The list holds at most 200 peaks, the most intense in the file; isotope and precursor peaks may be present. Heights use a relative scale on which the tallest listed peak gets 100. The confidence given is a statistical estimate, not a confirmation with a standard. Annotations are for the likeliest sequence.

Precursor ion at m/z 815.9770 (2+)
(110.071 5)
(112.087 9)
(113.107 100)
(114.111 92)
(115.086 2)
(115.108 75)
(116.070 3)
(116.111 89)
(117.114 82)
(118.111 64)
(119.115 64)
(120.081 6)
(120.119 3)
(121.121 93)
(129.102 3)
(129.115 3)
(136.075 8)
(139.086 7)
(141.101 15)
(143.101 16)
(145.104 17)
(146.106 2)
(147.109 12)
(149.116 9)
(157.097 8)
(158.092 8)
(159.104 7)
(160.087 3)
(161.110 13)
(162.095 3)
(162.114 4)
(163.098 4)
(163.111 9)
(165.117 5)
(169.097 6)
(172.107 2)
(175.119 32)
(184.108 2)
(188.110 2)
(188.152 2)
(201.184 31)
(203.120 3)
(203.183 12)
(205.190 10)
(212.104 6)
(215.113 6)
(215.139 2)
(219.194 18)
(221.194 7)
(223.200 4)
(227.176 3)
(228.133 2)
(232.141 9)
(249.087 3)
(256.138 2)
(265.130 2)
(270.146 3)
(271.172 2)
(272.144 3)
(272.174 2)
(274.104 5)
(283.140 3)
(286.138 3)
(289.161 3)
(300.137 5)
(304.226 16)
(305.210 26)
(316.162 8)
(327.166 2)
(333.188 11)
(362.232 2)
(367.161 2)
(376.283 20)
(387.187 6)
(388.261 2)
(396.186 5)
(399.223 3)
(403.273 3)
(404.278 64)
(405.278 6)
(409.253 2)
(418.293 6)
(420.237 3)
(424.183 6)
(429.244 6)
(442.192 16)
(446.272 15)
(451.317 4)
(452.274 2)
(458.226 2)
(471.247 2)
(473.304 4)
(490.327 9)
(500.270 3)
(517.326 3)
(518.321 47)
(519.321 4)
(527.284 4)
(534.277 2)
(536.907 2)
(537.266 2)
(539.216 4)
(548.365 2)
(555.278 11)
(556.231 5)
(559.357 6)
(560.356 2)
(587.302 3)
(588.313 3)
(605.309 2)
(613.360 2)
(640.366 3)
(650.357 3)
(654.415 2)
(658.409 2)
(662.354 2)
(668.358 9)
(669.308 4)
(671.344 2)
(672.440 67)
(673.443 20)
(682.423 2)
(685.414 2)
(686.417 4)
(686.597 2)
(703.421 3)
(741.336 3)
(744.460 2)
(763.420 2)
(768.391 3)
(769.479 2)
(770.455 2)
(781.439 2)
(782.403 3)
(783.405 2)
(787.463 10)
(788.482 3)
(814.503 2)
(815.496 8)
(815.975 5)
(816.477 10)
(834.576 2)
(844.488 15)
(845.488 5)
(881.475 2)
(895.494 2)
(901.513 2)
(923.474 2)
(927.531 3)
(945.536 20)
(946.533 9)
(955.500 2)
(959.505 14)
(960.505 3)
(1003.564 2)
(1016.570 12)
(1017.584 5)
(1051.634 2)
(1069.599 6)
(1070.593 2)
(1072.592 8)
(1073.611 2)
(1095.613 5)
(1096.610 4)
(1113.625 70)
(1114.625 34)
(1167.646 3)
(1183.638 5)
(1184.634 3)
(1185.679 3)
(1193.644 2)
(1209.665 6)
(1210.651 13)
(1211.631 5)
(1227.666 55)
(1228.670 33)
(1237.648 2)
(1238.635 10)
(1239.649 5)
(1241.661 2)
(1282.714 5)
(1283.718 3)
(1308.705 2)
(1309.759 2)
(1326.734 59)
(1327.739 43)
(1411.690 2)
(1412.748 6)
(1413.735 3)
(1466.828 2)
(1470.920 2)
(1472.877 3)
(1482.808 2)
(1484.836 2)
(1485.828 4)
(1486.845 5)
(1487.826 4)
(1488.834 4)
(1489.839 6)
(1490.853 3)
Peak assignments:
112.09  Imm-R-NH3
113.11  reporter ion
114.11  reporter ion
115.11  reporter ion
116.11  reporter ion
117.11  reporter ion
118.11  reporter ion
119.12  reporter ion
120.12  reporter ion
121.12  reporter ion
129.12  Imm-R
141.10  internal PA-CO
158.09  y1-NH3
169.10  internal PA
175.12  y1
184.11  internal NP-CO
212.10  internal NP
215.11  y2-NH3
215.14  internal LT
227.18  internal LI
232.14  y2
270.15  internal PAT
274.10  internal TGD
283.14  internal NPA
286.14  internal GDL
305.21  intact tag
316.16  y3-NH3
327.17  internal PATG
333.19  y3
376.28  a1
387.19  internal TGDL
399.22  internal GDLI
404.28  b1
405.28  b1 13C
429.24  y4-NH3
442.19  internal PATGD
446.27  y4
490.33  a2
500.27  y10-NH3 2+
518.32  b2
519.32  b2 13C
555.28  internal PATGDL
559.36  y5
560.36  y5 13C
672.44  y6
673.44  y6 13C
686.42  b4
787.46  b5
815.98  p 2+
844.49  b6
845.49  b6 13C
927.53  y9-H2O
945.54  y9
946.53  y9 13C
959.51  b7
960.51  b7 13C
1016.57  y10
1072.59  b8
1095.61  y11-H2O
1096.61  y11-H2O 13C
1113.63  y11
1114.63  y11 13C
1185.68  b9
1209.67  y12-H2O
1210.65  y12-NH3
1227.67  y12
1228.67  y12 13C
Peptide: [+304.2054]-VNPATGDLILTGR - firm
Mods: an iTRAQ 8-plex tag on the N-terminus | Precursor error: +2.3 ppm | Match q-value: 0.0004 | Protein: Long-chain acyl-CoA synthetase 2 (U5TRI0) | Protein positions: 509-521 | Protein's organism: Phaeodactylum tricornutum

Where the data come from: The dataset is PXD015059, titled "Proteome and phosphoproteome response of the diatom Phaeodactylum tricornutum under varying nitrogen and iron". organism=Phaeodactylum tricornutum. Sample conditions: material: cells. Proteolysis was carried out with trypsin. Acquired on LTQ Orbitrap Velos.